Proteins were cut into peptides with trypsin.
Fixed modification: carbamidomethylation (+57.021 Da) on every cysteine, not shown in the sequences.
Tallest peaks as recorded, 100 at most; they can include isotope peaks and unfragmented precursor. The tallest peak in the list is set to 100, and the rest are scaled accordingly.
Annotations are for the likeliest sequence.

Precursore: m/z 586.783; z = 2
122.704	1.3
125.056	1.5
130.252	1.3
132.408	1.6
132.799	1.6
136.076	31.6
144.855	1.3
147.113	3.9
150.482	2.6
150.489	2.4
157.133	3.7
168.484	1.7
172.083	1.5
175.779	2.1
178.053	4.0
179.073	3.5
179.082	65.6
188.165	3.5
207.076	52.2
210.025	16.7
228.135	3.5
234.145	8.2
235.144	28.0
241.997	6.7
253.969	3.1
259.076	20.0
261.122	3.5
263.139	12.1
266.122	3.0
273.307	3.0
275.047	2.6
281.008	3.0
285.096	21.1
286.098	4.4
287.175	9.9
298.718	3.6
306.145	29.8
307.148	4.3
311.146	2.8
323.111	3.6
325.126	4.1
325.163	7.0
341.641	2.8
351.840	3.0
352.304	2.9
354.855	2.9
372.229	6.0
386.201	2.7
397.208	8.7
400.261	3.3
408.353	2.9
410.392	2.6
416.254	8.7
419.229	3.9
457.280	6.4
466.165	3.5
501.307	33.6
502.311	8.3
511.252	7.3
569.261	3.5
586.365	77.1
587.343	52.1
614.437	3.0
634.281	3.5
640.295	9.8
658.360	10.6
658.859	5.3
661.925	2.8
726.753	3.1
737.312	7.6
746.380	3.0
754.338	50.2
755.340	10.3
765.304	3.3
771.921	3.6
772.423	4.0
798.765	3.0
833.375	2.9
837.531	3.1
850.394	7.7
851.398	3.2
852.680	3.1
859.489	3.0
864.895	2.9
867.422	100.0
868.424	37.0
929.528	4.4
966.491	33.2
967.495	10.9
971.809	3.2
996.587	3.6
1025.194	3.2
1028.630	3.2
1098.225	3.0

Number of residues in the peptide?
It has 9 residues.

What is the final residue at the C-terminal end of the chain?
K, lysine.

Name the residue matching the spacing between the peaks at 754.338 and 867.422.
The gap equals 113.084 and corresponds to leucine or isoleucine (L/I), which has a residue mass of 113.084.

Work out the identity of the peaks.
y7 = 867.42, a1 = 179.08, b1 = 207.08, y6 = 754.34, y7 iso1 = 868.42, y8 = 966.49, Imm-Y = 136.08, b2 = 306.15, y8 iso1 = 967.50, y6 iso1 = 755.34, y5 = 640.30, y3 = 397.21, y2 = 234.15, y7-NH3 = 850.39, y6-NH3 = 737.31, y4 = 511.25, b2 iso1 = 307.15, y1 = 147.11, b3 = 419.23, internal LN = 228.14, y7-NH3 iso1 = 851.40

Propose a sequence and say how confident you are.
[+43.0058]-YVLNENYSK (85%)

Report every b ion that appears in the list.
b1, b2 and b3.

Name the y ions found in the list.
y1, y2, y3, y4, y5, y6, y7 and y8.